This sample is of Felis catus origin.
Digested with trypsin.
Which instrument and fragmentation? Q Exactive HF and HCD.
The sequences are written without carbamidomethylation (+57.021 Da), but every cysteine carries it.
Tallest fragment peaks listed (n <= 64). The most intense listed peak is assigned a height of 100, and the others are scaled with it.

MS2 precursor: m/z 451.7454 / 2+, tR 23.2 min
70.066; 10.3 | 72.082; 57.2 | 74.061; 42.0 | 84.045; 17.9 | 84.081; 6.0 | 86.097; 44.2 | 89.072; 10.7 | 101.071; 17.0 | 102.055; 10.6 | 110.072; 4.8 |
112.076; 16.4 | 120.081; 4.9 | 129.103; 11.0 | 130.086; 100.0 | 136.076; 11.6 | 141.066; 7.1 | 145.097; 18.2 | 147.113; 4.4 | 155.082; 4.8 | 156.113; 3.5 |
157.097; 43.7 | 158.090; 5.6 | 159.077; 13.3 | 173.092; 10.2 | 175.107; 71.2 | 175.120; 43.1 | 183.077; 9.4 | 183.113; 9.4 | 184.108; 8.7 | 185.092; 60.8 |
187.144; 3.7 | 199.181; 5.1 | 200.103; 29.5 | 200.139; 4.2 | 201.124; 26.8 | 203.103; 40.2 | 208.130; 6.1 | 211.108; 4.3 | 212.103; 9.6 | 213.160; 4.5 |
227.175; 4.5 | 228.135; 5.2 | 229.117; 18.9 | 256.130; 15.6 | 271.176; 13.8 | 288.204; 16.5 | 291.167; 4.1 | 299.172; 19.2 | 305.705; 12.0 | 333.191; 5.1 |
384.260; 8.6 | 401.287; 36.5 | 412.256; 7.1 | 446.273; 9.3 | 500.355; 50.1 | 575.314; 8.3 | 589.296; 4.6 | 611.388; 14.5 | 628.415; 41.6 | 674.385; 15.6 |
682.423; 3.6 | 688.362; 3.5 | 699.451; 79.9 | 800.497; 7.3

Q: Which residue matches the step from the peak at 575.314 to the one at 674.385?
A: The interval measures 99.071 and matches valine (V), residue mass 99.068.

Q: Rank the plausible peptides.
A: VEVELSAR
Confidence: highly likely, 90%
Competing matches: none in contention

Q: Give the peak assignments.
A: 72.082 (imm V); 84.045 (imm E-H2O); 86.097 (imm L/I); 102.055 (imm E); 158.090 (y1-NH3); 175.120 (y1); 201.124 (a2); 211.108 (b2-H2O); 229.117 (b2); 333.191 (y3); 446.273 (y4); 575.314 (y5); 674.385 (y6)
Likely co-fragmented peptide: TTAQVLIR/2 at m/z 451.28, with 203.103 (b2); 288.204 (y2); 401.287 (y3); 500.355 (y4); 628.415 (y5); 699.451 (y6); 800.497 (y7)